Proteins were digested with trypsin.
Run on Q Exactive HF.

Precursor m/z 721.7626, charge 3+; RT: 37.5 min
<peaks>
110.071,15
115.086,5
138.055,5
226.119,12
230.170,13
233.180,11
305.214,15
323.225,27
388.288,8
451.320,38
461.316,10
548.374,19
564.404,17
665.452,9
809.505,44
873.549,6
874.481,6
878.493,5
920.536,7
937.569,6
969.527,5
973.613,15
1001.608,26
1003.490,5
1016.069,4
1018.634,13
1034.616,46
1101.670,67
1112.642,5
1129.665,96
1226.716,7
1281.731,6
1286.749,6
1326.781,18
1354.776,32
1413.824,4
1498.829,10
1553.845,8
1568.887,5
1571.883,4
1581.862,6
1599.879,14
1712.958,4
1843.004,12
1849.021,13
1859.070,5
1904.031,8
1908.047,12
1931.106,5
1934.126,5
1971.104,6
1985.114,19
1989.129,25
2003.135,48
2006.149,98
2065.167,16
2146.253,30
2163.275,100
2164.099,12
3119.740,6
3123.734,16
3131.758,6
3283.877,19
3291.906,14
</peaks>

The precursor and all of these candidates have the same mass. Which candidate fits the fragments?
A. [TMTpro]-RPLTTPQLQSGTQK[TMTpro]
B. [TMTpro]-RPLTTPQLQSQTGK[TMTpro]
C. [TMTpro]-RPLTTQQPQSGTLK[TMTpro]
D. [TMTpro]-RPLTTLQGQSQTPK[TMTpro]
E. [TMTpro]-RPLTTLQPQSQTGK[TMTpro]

C, which is [TMTpro]-RPLTTQQPQSGTLK[TMTpro]. The number of matched b and y ions is 4 for A, 4 for B, 15 for C, 5 for D and 4 for E.

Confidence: 99%
Ions assigned:
  2163.28 parent
  1129.67 b7
  1101.67 a7
  1034.62 y7
  809.51 y5
  451.32 y1
  1354.78 b9
  1001.61 b6
  1326.78 a9
  564.40 y2
  973.61 a6
  305.21 cleaved tag
  1599.88 b12
  1498.83 b11
  461.32 b1
  665.45 y3
  920.54 y6-NH3
  1226.72 b8
  937.57 y6
  1581.86 b12-H2O
  873.55 b5
  1112.64 b7-NH3
  1712.96 b13
  1571.88 a12